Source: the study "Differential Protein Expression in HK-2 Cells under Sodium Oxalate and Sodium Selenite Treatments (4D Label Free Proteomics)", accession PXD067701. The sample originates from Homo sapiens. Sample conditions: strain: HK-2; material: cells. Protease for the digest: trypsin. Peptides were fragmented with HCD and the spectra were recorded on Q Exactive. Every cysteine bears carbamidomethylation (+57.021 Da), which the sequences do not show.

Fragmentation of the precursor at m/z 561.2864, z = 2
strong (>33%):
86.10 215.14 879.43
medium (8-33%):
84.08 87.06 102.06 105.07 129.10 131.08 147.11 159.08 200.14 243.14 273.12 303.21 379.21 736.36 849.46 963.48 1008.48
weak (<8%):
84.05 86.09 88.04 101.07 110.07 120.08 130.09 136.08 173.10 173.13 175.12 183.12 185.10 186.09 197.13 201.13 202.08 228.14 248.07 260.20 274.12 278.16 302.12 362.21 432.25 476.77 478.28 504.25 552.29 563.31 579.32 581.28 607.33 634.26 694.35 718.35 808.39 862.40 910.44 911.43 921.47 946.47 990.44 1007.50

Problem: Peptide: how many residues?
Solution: The peptide is 10 residues long.

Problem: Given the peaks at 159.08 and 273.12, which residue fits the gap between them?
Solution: The peaks are 114.04 apart, matching asparagine (N) with residue mass 114.04.

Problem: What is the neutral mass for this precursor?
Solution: 1120.558 Da, found by subtracting 1.00728 from the m/z and multiplying the difference by 2.

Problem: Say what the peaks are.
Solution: y1+ +K at 147.11; y2+ +M at 278.16; y3+ +T at 379.21; y4+ +V at 478.28; y5+ +E at 607.33; y6+ +E at 736.36; y7+ +L at 849.46; y8+ +N at 963.48; b2+ +SA at 159.08; b3+ +N at 273.12; y1-H2O+ at 129.10; y1-NH3+ at 130.09; y6-H2O+ at 718.35; y8-NH3+ at 946.47; a2+ at 131.08; imm(E-H2O) at 84.05; imm(K-NH3) at 84.08; imm(L/I) at 86.10; imm(N) at 87.06; imm(E) at 102.06

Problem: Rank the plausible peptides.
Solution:
- SANLEEVTMK	0.99

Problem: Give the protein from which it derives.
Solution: Protein DEK (DEK, P35659), residues 335 to 344.

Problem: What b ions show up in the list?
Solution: b2 and b3.

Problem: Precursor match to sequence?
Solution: The calculated m/z comes out at 561.2790, for an error of +13.2 ppm.